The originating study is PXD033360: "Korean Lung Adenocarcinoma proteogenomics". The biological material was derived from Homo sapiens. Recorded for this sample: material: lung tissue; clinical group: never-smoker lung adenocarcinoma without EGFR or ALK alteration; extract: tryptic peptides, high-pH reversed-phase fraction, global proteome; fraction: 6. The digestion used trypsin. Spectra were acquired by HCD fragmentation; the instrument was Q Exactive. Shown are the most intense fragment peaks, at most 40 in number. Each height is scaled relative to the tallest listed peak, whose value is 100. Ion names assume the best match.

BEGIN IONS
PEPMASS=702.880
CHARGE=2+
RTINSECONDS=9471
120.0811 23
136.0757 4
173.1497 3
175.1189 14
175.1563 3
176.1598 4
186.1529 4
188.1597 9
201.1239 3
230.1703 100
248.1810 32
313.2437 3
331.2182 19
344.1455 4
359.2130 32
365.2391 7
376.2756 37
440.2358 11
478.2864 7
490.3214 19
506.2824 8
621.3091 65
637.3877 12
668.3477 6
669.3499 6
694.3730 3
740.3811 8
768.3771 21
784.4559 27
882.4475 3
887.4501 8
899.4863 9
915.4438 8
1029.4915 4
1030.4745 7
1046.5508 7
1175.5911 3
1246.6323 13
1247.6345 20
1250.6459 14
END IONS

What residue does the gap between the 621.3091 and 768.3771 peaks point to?
It works out to 147.0680, which fits phenylalanine (F) (residue mass 147.0684).

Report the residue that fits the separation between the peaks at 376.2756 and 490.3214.
The gap equals 114.0458 and corresponds to asparagine (N), which has a residue mass of 114.0429.

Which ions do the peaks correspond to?
376.2756 y1 +K(+229.16) | 490.3214 y2 +N | 637.3877 y3 +F | 784.4559 y4 +F | 899.4863 y5 +D | 1046.5508 y6 +F | 359.2130 b1 +(+229.16)-E | 506.2824 b2 +F | 621.3091 b3 +D | 768.3771 b4 +F | 915.4438 b5 +F | 1029.4915 b6 +N | 331.2182 a1 | 478.2864 a2 | 740.3811 a4 | 887.4501 a5 | 694.3730 parent-NH3(2+) | 120.0811 immonium F | 230.1703 whole tag

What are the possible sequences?
(+229.16)-EFDFFNK(+229.16)
Reliability: near certain
Other candidates: none in contention

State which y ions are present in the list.
y1, y2, y3, y4, y5 and y6.

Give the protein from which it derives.
Putative inactive phosphatidylinositol 4-kinase alpha-like protein P1 (PI4KAP1, Q8N8J0), residues 201 to 207 (other genes whose proteins hold it: 1).